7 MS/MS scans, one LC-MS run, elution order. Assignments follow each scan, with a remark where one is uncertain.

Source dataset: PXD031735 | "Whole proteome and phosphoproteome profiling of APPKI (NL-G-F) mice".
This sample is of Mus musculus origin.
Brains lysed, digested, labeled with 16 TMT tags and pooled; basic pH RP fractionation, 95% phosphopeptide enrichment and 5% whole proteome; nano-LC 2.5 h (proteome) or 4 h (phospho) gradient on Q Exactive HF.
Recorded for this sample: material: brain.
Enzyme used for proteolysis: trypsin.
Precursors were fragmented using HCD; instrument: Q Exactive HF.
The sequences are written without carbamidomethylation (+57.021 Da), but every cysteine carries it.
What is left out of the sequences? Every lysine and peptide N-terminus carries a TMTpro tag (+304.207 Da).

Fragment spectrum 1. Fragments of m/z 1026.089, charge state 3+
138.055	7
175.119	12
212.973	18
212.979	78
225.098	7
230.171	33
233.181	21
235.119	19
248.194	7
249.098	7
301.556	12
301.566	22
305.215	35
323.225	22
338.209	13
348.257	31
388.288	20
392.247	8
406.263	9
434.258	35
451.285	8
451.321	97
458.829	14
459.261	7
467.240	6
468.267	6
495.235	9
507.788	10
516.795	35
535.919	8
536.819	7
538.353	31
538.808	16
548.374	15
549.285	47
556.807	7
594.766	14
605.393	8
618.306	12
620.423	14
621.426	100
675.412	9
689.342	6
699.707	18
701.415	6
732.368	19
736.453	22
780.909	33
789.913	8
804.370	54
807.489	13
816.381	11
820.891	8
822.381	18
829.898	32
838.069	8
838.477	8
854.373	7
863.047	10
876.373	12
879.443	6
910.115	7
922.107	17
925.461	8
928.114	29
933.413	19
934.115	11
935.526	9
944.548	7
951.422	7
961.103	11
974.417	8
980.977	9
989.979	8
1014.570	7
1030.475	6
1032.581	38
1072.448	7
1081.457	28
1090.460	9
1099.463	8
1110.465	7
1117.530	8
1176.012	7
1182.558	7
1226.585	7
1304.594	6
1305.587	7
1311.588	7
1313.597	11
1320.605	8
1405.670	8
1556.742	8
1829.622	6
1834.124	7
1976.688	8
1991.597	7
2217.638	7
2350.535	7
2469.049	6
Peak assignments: 305.215: whole tag, 406.263: a1, 434.258: b1, 451.321: y1, 549.285: b2, 618.306: b3-H2O, 621.426: y3, 689.342: b4-H2O, 736.453: y4, 804.370: b5-H2O, 807.489: y5, 822.381: b5, 933.413: b6-H2O, 944.548: y6, 951.422: b6, 1226.585: b8-H2O, 1313.597: b9-H3PO4
Candidate: EDSADEHRS[+79.9663]S[+79.9663]EEES[+79.9663]HADGLK
Probability: 75%
Other candidates: EDS[+79.9663]ADEHRS[+79.9663]S[+79.9663]EEESHADGLK (5%)
Positional isomers that this scan does not fully resolve.

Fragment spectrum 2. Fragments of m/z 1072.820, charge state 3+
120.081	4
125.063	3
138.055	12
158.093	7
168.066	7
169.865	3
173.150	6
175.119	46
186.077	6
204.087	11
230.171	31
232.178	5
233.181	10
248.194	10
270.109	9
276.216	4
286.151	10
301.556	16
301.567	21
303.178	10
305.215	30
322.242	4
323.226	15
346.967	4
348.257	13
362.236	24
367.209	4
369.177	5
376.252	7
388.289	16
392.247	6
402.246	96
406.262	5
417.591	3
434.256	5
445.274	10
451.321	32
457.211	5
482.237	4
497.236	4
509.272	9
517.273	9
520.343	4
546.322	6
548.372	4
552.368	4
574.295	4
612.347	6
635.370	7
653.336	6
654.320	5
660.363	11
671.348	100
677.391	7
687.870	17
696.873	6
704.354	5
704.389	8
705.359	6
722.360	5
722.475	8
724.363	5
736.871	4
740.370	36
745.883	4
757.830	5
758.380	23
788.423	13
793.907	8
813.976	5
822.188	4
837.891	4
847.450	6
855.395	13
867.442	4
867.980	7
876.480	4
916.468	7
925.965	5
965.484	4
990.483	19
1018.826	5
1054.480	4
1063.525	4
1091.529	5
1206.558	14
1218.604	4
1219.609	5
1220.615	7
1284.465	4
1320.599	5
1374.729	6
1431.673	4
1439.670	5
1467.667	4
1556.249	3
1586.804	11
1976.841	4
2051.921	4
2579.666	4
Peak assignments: 120.081: immonium F, 158.093: y1-NH3, 175.119: y1, 270.109: internal PGD, 286.151: y2-NH3, 303.178: y2, 305.215: whole tag, 362.236: b1, 369.177: internal PGDV, 402.246: y3, 445.274: b2-CH4SO, 497.236: internal PGDVQ, 509.272: b2, 517.273: y4, 520.343: internal SK, 546.322: b3-CH4SO, 574.295: y5, 635.370: internal DSK, 653.336: y6-H2O, 654.320: y6-NH3, 660.363: b4-CH4SO, 671.348: y6, 687.870: y10-H3PO4 2+, 724.363: b4, 740.370: y7-H3PO4, 788.423: b5-CH4SO, 793.907: y12-H3PO4 2+, 847.450: internal PDSKD, 855.395: y8-H3PO4, 867.442: y13-H3PO4 2+, 990.483: b7-CH4SO, 1054.480: b7, 1091.529: b8-CH4SO, 1206.558: b9-CH4SO, 1320.599: b10-CH4SO, 1374.729: y10-H3PO4, 1467.667: b11-CH4SO, 1586.804: y12-H3PO4
Candidate: GM[+15.9949]TNQSDTDNFPDSKDS[+79.9663]PGDVQR isolated at M+1
Probability: 75%
Other candidates: GM[+15.9949]TNQSDTDNFPDS[+79.9663]KDSPGDVQR isolated at M+1 (25%)
Positional isomers that this scan does not fully resolve.
Protein's organism: Mus musculus

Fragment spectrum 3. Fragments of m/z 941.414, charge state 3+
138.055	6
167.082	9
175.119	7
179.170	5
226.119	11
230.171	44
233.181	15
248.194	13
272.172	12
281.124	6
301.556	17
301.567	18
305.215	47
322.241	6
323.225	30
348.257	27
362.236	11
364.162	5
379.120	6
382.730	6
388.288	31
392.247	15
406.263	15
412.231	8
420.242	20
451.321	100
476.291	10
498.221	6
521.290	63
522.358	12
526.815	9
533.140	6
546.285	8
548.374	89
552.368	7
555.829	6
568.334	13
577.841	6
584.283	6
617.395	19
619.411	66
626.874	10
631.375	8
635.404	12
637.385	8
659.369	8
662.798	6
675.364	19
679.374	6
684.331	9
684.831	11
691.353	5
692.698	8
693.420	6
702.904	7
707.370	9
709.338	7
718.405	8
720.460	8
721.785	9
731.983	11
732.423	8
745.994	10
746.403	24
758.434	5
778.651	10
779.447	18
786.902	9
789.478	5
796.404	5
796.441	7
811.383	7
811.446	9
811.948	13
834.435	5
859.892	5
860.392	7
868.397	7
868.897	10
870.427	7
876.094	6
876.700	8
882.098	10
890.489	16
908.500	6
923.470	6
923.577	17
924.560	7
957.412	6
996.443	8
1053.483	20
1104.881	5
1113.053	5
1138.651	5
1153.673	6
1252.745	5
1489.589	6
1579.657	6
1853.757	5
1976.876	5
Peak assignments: 305.215: whole tag, 406.263: b1, 412.231: internal ASRP, 451.321: y1, 521.290: b2, 548.374: y2, 617.395: y3-H3PO4, 679.374: a3, 684.331: b10 2+, 684.831: b10 2+ isotope, 707.370: b3, 732.423: y4-H3PO4, 868.397: b14-H3PO4 2+, 868.897: b14-H3PO4 2+ isotope, 890.489: y6-H3PO4, 1053.483: b7
Candidate: TDWSSGDASRPSS[+79.9663]DSADS[+79.9663]PK isolated at M+1
Probability: 40%
Other candidates: TDWSSGDASRPS[+79.9663]SDSADS[+79.9663]PK isolated at M+1 (30%); TDWSSGDASRPSS[+79.9663]DS[+79.9663]ADSPK isolated at M+1 (10%); TDWSSGDASRPS[+79.9663]SDS[+79.9663]ADSPK isolated at M+1 (5%)
Positional isomers that this scan does not fully resolve.
Protein's organism: Mus musculus

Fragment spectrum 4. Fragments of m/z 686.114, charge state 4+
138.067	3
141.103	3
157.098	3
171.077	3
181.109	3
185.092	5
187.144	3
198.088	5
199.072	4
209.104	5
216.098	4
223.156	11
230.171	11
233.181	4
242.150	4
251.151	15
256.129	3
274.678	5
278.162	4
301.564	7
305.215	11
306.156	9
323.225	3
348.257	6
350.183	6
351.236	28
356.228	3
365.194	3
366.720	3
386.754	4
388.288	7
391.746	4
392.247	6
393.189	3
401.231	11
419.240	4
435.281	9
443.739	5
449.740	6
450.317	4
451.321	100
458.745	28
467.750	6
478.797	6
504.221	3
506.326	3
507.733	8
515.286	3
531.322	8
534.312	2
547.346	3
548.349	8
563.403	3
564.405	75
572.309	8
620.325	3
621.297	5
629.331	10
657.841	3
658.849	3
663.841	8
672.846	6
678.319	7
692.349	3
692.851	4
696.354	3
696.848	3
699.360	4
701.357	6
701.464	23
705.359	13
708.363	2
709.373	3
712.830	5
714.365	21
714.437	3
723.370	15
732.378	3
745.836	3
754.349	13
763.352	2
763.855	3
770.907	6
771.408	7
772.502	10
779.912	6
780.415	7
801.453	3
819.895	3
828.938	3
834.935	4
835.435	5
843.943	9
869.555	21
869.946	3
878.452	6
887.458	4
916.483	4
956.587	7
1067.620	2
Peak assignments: 157.098: internal PS-CO, 181.109: internal AH-CO, 185.092: internal PS, 198.088: internal QS-H2O, 209.104: internal AH, 216.098: internal QS, 223.156: internal HL-CO, 242.150: internal LQ, 251.151: internal HL, 256.129: internal SPA, 274.678: b2 2+, 305.215: whole tag, 306.156: internal PAH, 351.236: y3 2+, 366.720: b4 2+, 386.754: y4 2+, 392.247: b1, 393.189: internal SPAH, 401.231: b5-H3PO4 2+, 419.240: internal PAHL, 435.281: y5 2+, 451.321: y1, 458.745: b6-H3PO4 2+, 478.797: y6 2+, 507.733: b6 2+, 515.286: b7-H3PO4 2+, 531.322: b2-NH3, 534.312: y7-NH3 2+, 548.349: b2, 564.405: y2, 572.309: b8-H3PO4 2+, 621.297: b8 2+, 629.331: b9-H3PO4 2+, 672.846: b10-H3PO4 2+, 678.319: b9 2+, 701.464: y3, 712.830: b10-H2O 2+, 723.370: b11-H3PO4 2+, 763.352: b11-H2O 2+, 763.855: b11-H2O 2+ isotope, 772.502: y4, 779.912: b12-H3PO4 2+, 780.415: b12-H3PO4 2+ isotope, 801.453: b5-H3PO4, 819.895: b12-H2O 2+, 843.943: b13-H3PO4 2+, 869.555: y5, 887.458: b14-H3PO4 2+, 916.483: b6-H3PO4, 956.587: y6, 1067.620: y7-NH3
Candidate: SRPSS[+79.9663]DLNNSTLQSPAHLK isolated at M+1
Probability: 85%
Other candidates: SRPS[+79.9663]SDLNNSTLQSPAHLK isolated at M+1 (15%)
Positional isomers that this scan does not fully resolve.
Modified residues: phosphorylation on S5; Protein's organism: Mus musculus

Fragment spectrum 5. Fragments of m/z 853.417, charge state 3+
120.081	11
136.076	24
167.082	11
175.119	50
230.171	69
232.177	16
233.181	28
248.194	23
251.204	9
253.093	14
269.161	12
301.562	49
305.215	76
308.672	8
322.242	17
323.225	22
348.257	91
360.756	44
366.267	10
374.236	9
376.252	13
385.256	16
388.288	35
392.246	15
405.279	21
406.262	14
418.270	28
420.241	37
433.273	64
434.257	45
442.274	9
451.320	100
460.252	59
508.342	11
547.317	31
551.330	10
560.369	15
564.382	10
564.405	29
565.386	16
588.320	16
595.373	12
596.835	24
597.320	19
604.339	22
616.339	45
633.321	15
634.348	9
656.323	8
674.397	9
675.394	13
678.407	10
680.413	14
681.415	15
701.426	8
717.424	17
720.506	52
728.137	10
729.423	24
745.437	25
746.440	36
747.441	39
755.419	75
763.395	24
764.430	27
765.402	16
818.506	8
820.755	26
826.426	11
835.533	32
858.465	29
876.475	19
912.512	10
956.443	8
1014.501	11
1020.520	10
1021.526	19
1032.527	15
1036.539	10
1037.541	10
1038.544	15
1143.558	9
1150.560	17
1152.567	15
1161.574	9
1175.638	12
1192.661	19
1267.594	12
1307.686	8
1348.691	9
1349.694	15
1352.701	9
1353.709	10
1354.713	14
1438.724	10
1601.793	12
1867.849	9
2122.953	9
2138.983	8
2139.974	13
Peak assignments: 136.076: immonium Y, 305.215: whole tag, 360.756: y3 2+, 405.279: a1, 418.270: y4 2+, 433.273: b1, 451.320: y1, 547.317: b2, 564.405: y2, 588.320: y7-NH3 2+, 596.835: y7 2+, 616.339: b3-H3PO4, 720.506: y3, 729.423: b4-H3PO4, 818.506: y4-NH3, 835.533: y4, 858.465: b5-H3PO4, 956.443: b5, 1021.526: b6-H3PO4, 1152.567: b7-H3PO4, 1175.638: y7-NH3, 1192.661: y7, 1267.594: b8-H3PO4, 1307.686: y8, 1438.724: y9, 1601.793: y10
Candidate: QNS[+79.9663]LEYMDQNDDRLK isolated at M+1
Probability: 99%
Other candidates: none
Modified residues: phosphorylation on S3; Protein's organism: Mus musculus

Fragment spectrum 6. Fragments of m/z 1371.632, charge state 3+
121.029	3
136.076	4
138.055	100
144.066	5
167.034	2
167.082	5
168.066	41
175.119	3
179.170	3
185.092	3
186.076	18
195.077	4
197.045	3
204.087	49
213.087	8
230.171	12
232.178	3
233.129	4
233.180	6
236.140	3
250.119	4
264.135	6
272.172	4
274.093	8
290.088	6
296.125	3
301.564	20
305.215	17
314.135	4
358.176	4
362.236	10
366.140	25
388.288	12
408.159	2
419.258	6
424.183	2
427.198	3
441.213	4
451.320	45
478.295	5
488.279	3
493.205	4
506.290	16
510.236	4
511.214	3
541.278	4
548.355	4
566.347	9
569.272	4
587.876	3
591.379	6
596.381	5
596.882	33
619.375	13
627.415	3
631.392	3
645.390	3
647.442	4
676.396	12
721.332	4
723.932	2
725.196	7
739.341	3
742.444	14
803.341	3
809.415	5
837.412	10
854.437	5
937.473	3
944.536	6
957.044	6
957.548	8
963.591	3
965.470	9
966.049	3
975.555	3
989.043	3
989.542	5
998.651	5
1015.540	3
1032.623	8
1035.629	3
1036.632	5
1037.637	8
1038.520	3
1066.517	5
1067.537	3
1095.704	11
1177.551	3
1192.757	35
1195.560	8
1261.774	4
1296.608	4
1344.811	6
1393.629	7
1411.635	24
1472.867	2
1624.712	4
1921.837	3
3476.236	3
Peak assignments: 136.076: immonium Y, 296.125: internal TDP-H2O, 305.215: whole tag, 314.135: internal TDP, 362.236: b1, 419.258: b2, 451.320: y1, 478.295: a3, 488.279: b3-H2O, 506.290: b3, 548.355: y4 2+, 566.347: y2, 587.876: y5-H2O 2+, 591.379: a4, 596.882: y5 2+, 619.375: b4, 627.415: internal PPK, 631.392: y6-H3PO4 2+, 645.390: internal PKD, 676.396: b5, 742.444: internal PPKD, 998.651: y3, 1095.704: y4, 1177.551: b9-NH3, 1192.757: y5, 1261.774: y6-H3PO4, 1393.629: b11-NH3, 1921.837: b16-NH3
Candidate: GGSLGCQTETDPDTQSPPY[+79.9663]M[+15.9949]GATS[+79.9663]PPKDK isolated at M+2
Probability: 30%
Other candidates: GGSLGCQTETDPDTQS[+79.9663]PPYM[+15.9949]GATS[+79.9663]PPKDK isolated at M+2 (20%); GGSLGCQTETDPDTQSPPYM[+15.9949]GAT[+79.9663]S[+79.9663]PPKDK isolated at M+2 (15%); GGSLGCQTETDPDT[+79.9663]QSPPYM[+15.9949]GATS[+79.9663]PPKDK isolated at M+2 (10%)
Positional isomers that this scan does not fully resolve.

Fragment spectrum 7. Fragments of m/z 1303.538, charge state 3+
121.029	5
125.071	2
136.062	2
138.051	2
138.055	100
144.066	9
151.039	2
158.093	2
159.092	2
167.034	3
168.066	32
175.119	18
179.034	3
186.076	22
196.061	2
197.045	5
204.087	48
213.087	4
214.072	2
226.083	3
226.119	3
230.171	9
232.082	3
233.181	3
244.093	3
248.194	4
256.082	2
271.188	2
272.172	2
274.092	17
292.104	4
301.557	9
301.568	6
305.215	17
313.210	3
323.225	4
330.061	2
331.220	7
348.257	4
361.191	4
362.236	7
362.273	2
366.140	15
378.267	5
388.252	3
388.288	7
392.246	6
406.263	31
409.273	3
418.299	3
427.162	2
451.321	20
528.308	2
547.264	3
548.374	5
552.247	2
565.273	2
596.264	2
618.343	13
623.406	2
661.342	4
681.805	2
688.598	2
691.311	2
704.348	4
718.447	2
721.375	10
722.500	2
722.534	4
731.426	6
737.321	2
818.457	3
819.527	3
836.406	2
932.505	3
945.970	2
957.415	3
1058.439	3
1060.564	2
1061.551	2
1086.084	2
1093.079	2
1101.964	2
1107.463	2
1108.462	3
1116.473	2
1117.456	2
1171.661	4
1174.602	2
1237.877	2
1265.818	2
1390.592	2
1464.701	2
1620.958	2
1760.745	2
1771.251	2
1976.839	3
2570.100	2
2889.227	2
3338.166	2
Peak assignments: 158.093: y1-NH3, 159.092: immonium W, 175.119: y1, 305.215: whole tag, 313.210: y2-H2O, 331.220: y2, 361.191: y5 2+, 378.267: a1, 406.263: b1, 618.343: b3, 704.348: y5-NH3, 721.375: y5, 731.426: b4, 818.457: b5, 836.406: y6, 932.505: b6, 1060.564: b7, 1174.602: b8
Candidate: TPDLSNQNS[+79.9663]SDQANEEWETASES[+79.9663]SDFNERR isolated at M+1
Probability: 10%
Other candidates: TPDLSNQNSS[+79.9663]DQANEEWETASES[+79.9663]SDFNERR isolated at M+1 (10%); TPDLSNQNS[+79.9663]SDQANEEWETAS[+79.9663]ESSDFNERR isolated at M+1 (5%); TPDLSNQNSS[+79.9663]DQANEEWETAS[+79.9663]ESSDFNERR isolated at M+1 (5%)
Positional isomers that this scan does not fully resolve.